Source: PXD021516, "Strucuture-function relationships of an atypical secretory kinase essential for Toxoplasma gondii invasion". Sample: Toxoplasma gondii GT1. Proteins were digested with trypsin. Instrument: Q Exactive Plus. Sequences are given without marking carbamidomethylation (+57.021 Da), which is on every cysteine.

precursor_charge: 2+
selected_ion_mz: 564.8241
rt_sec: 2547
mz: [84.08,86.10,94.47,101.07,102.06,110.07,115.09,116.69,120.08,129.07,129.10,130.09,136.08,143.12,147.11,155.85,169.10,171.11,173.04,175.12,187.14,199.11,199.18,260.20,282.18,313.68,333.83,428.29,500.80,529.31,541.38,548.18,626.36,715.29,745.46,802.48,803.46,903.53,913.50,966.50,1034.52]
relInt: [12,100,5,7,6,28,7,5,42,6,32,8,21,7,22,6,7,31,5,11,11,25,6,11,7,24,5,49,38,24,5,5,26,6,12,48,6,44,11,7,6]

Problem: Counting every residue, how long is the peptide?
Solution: It contains 12 residues.

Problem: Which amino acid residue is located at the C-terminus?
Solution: It is lysine (K).

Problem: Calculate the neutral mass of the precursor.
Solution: M = (m/z − 1.00728) × 2 = 1127.634 Da.

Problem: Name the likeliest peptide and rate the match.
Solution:
#1 GAPTGGFLPALK, firm

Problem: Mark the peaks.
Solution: 84.08 (imm K-NH3), 86.10 (imm L/I), 101.07 (a2), 120.08 (imm F), 129.07 (b2), 129.10 (y1-H2O), 130.09 (y1-NH3), 147.11 (y1), 169.10 (internal-AP), 171.11 (internal-PT-CO), 199.11 (internal-PT), 260.20 (y2), 282.18 (internal-LPA), 428.29 (y4), 500.80 (y10^2+), 541.38 (y5), 745.46 (y7), 802.48 (y8), 903.53 (y9)